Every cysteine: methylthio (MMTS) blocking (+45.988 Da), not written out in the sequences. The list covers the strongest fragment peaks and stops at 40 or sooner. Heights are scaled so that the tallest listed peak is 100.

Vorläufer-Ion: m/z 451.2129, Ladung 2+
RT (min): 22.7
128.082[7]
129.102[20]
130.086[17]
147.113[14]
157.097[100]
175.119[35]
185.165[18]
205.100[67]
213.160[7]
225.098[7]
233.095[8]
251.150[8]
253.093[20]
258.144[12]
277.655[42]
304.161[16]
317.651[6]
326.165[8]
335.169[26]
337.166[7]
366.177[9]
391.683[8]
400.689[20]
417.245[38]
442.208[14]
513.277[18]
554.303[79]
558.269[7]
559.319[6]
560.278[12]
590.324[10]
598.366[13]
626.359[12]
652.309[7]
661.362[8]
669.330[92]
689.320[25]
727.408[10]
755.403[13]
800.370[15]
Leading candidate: TMDHLER
Posterior probability: 0.99
Theoretical neutral mass: 900.4124 Da
Precursor mass error: -1.2 ppm
Matched intensity: 60%
Bond coverage: 6 of 6
Residues the ladder does not order: none
Peak identities:
128.082[7] unknown
129.102[20] unknown
130.086[17] unknown
147.113[14] unknown
157.097[100] unknown
175.119[35] y1
185.165[18] unknown
205.100[67] a2
213.160[7] unknown
225.098[7] internal DH-28
233.095[8] b2
251.150[8] internal HL
253.093[20] internal DH
258.144[12] unknown
277.655[42] y4^2
304.161[16] y2
317.651[6] unknown
326.165[8] y5-18^2
335.169[26] y5^2
337.166[7] unknown
366.177[9] internal DHL
391.683[8] y6-18^2
400.689[20] y6^2
417.245[38] y3
442.208[14] precursor-18^2
513.277[18] unknown
554.303[79] y4
558.269[7] unknown
559.319[6] unknown
560.278[12] unknown
590.324[10] unknown
598.366[13] unknown
626.359[12] unknown
652.309[7] y5-17
661.362[8] unknown
669.330[92] y5
689.320[25] unknown
727.408[10] unknown
755.403[13] unknown
800.370[15] y6

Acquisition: The sample originates from Marchantia polymorpha. The digestion used trypsin. Mass spectrometer: Orbitrap Exploris 480. Fragmentation method: HCD.